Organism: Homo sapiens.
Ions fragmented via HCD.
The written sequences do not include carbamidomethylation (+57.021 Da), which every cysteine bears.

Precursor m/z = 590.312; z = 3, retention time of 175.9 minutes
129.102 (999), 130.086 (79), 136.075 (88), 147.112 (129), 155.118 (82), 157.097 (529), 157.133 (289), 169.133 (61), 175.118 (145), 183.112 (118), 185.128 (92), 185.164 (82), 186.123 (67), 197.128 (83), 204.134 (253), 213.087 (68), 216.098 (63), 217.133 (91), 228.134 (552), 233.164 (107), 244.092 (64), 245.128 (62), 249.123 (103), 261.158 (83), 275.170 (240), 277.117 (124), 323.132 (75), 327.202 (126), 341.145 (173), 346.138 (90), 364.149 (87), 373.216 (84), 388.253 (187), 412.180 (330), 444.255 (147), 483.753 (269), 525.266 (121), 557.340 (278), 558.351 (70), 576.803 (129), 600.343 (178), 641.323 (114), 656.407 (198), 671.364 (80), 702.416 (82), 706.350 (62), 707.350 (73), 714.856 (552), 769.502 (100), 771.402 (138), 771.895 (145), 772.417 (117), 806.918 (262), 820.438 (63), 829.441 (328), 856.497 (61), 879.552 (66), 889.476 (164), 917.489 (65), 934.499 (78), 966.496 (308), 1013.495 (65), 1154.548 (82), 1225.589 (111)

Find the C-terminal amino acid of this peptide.
K, that is, lysine.

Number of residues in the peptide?
The peptide is 18 residues long.

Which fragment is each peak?
147.112,y1
204.134,y2
275.170,y3
388.253,y4
671.364,y7
772.417,y8
829.441,y9
966.496,y10
483.753,y10 2+
576.803,y12 2+
641.323,y13 2+
714.856,y14 2+
771.402,y15 2+
806.918,y16 2+
157.097,b2
228.134,b3
130.086,y1-NH3
186.123,y2-H2O
706.350,y14-NH3 2+
129.102,a2
157.133,internal AI-CO
185.128,internal AI
213.087,internal PD
233.164,internal IF-CO
249.123,internal FE-CO
261.158,internal IF
277.117,internal FE
346.138,internal FES-H2O
364.149,internal FES

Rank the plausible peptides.
#1 GVAIFESVHGTAPDIAGK (prob. 0.99)

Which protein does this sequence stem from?
Isocitrate dehydrogenase [NAD] subunit alpha, mitochondrial (IDH3A, P50213), residues 282 to 299.

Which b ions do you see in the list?
b2 and b3.

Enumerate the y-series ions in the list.
y1, y2, y3, y4, y7, y8, y9, y10, y12, y13, y14, y15 and y16.